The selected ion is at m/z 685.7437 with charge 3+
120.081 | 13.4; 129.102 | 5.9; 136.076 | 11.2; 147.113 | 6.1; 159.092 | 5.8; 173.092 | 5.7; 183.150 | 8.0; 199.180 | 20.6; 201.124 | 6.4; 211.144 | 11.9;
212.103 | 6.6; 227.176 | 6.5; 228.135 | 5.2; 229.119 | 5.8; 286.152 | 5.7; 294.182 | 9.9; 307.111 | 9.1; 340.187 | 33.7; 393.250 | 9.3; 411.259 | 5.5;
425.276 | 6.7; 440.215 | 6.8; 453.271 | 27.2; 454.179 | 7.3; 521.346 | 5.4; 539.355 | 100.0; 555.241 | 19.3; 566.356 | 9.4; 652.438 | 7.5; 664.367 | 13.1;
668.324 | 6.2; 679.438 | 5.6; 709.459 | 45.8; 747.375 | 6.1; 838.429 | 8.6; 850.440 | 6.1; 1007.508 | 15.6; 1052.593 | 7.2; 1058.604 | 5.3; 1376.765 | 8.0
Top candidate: IIPLEIPNIDDLGLPPVVK [90%]
Mods: none; Elemental formula: C97H163N21O27; Intensity explained: 78%; Cleavages seen: 8 of 18; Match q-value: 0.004; Residues whose order the peaks leave open: P3-E5, P7-I9, D10-L12, P15-V18
Ions assigned: y_1-H2O 129.102 | y_1 147.113 | int. IP-CO 183.150 | a_2 199.180 | int. ID-CO 201.124 | int. IP 211.144 | int. PN 212.103 | b_2 227.176 | int. NI 228.135 | int. ID 229.119 | int. PPV 294.182 | int. PLE 340.187 | int. PPVV 393.250 | y_4-NH3 425.276 | int. PNID 440.215 | int. IPLE 453.271 | y_5 539.355 | int. PNIDD 555.241 | b_5 566.356 | y_6 652.438 | int. PLEIPN 664.367 | int. PNIDDL 668.324 | b_6 679.438 | y_7 709.459 | y_10 1052.593 | y_13 1376.765

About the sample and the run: Digest: trypsin. For these measurements the instrument was Orbitrap Exploris 480.